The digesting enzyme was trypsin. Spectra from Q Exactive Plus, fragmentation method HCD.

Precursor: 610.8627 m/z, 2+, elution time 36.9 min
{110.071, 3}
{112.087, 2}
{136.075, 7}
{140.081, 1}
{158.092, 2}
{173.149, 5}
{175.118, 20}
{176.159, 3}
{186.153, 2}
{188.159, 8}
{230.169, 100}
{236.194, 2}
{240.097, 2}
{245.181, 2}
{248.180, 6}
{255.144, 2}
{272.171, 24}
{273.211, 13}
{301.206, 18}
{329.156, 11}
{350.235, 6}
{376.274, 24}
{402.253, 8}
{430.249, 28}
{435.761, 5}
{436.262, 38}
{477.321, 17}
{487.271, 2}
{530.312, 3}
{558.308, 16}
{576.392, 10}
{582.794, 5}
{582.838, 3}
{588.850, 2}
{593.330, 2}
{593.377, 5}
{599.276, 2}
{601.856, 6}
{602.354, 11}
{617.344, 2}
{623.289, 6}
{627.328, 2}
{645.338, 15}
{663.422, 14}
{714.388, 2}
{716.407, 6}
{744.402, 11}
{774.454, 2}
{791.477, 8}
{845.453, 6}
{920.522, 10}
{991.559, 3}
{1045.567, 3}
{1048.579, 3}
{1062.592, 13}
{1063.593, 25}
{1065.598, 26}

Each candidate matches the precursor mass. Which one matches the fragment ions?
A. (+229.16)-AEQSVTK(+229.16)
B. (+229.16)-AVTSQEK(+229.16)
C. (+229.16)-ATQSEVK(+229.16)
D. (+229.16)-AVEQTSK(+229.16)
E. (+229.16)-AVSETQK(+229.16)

Selected: A, (+229.16)-AEQSVTK(+229.16). Series b and y, matched ions: 12 for A, 5 for B, 7 for C, 4 for D and 4 for E.

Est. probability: 99%
Ions assigned:
376.274: y1
477.321: y2
576.392: y3
663.422: y4
791.477: y5
920.522: y6
301.206: b1
430.249: b2
558.308: b3
645.338: b4
744.402: b5
845.453: b6
774.454: y5-NH3
627.328: b4-H2O
273.211: a1
402.253: a2
530.312: a3
617.344: a4
716.407: a5
601.856: prec-H2O++
602.354: prec-NH3++
230.169: intact tag